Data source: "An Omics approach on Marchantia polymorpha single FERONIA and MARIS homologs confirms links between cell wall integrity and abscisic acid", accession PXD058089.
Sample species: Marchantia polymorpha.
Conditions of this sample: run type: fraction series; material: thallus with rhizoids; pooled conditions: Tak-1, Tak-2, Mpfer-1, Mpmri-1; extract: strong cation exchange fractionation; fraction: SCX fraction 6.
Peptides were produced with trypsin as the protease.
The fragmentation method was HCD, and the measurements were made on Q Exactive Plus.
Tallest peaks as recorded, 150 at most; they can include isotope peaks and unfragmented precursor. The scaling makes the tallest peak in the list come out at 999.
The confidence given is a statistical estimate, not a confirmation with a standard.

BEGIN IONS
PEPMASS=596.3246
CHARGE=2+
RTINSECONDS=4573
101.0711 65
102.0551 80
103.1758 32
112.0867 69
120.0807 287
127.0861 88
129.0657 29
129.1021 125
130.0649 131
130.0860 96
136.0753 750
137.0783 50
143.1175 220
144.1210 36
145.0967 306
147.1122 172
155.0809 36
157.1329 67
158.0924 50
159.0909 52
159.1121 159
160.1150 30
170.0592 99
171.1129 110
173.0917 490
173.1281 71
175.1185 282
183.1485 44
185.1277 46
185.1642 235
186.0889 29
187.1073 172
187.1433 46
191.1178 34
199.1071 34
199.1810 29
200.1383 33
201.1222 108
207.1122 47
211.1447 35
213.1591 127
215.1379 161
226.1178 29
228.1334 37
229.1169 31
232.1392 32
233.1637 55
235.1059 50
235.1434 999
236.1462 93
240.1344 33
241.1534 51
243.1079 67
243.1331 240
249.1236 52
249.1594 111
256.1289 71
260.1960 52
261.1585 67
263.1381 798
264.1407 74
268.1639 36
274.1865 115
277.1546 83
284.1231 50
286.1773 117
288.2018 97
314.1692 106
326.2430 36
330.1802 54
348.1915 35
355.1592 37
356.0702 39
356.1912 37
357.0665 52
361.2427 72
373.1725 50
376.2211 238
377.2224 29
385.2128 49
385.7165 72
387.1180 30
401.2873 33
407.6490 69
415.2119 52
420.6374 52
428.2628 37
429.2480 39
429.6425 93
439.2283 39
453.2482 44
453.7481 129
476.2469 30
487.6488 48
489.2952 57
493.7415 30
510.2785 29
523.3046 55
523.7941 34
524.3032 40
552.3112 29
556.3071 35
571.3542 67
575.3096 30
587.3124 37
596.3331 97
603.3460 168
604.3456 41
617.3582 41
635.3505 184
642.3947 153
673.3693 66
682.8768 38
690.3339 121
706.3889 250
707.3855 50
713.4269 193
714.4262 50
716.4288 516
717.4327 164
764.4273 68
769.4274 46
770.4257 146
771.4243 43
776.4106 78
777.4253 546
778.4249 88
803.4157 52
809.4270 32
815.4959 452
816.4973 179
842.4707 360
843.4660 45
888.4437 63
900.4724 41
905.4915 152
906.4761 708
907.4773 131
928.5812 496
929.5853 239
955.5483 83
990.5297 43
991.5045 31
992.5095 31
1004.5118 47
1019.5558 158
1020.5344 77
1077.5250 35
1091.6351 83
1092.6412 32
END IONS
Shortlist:
1) TAIEAASM[Oxidation]LLR, probability 99%
Chemical formula: C50H90N14O17S; Error: +1.5 ppm; Matched intensity: 28%; Backbone bonds with an ion: 8 of 10; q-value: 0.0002; Observed mass: 1190.635 Da
Peak identities:
ion	m/z
y8	906.4761
y7	777.4253
b2	173.0917
y8-CH4SO	842.4707
a2	145.0967
y1	175.1185
y6	706.3889
y7-CH4SO	713.4269
y5	635.3505
y9	1019.5558
y6-CH4SO	642.3947
y8 iso1	907.4773
b3	286.1773
int(AIE)	314.1692
y2	288.2018
y7 iso1	778.4249
y9-CH4SO	955.5483
imm. E	102.0551
imm. R-NH3	112.0867
y5-CH4SO	571.3542
y8-H2O	888.4437
b4	415.2119
y7-CH4SO iso1	714.4262
y1-NH3	158.0924
precursor-H2O 2+	587.3124
b3-H2O	268.1639
b2-H2O	155.0809
y3	401.2873
y9 2+	510.2785